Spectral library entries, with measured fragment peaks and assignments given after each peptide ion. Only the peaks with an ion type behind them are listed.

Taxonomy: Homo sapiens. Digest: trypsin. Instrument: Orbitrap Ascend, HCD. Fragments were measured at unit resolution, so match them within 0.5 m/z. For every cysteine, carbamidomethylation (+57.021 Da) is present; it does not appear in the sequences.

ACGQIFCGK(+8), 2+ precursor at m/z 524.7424
818.29	89 "y7 iso1"
817.46	999 "y7"
800.49	108 "y7-NH3"
632.37	457 "y5"
519.26	596 "y4"
515.76	237 "precursor-H2O^2"
389.15	92 "a4"
372.16	446 "y3"
232.09	274 "b2"
214.14	96 "b2-H2O"
212.19	176 "y2"
204.13	170 "a2"
155.16	98 "y1"
120.06	134 "Imm-F"
Confidence: 0.99

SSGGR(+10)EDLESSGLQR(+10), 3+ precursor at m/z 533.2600
941.49	174 "b9"
899.46	43 "y8"
813.40	35 "b8 iso1"
812.39	223 "b8"
787.35	45 "y7 iso1"
786.41	220 "y7"
755.91	239 "y14^2"
746.92	107 "y14-H2O^2"
712.44	999 "y13^2"
703.46	191 "y13-H2O^2"
700.37	44 "b7 iso1"
699.34	366 "b7"
658.37	82 "y6 iso1"
657.37	660 "y6"
639.36	49 "y6-H2O"
570.35	262 "y5"
483.33	335 "y4"
471.29	37 "b9^2"
426.29	89 "y3"
313.13	68 "y2"
185.11	102 "y1"
175.08	95 "b2"
147.11	160 "a2"
Confidence: 0.99

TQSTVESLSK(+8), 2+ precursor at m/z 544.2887
858.51	999 "y8"
841.44	156 "y8-NH3"
840.44	150 "y8-H2O"
771.48	282 "y7"
670.34	112 "y6"
571.23	169 "y5"
535.50	170 "precursor-H2O^2"
517.06	161 "b5"
442.10	144 "y4"
355.20	109 "y3"
317.17	107 "b3"
299.20	155 "b3-H2O"
242.11	165 "y2"
230.11	469 "b2"
212.12	107 "b2-H2O"
155.14	141 "y1"
137.12	632 "y1-H2O"
Confidence: 0.99

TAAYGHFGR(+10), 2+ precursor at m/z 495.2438
888.51	98 "y8"
817.50	914 "y7"
746.40	619 "y6"
583.34	999 "y5"
526.32	182 "y4"
486.49	78 "precursor-H2O^2"
464.38	91 "b5"
444.90	176 "y8^2"
409.13	402 "y7^2"
389.22	205 "y3"
373.66	256 "y6^2"
244.06	220 "b3"
242.08	167 "y2"
185.11	102 "y1"
173.08	416 "b2"
155.13	128 "b2-H2O"
145.14	580 "a2"
136.07	415 "Imm-Y"
Confidence: 0.99

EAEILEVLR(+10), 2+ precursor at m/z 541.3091
952.58	38 "y8"
881.62	270 "y7"
863.60	47 "y7-H2O"
752.57	426 "y6"
640.48	23 "y5 iso1"
639.45	999 "y5"
621.43	40 "y5-H2O"
527.21	26 "y4 iso1"
526.35	505 "y4"
508.29	56 "y4-H2O"
443.22	21 "b4"
425.17	95 "b4-H2O"
397.23	276 "y3"
330.12	112 "b3"
312.04	111 "b3-H2O"
298.15	78 "y2"
201.07	110 "b2"
185.13	145 "y1"
183.10	139 "b2-H2O"
173.11	101 "a2"
167.13	27 "y1-H2O"
Confidence: 0.99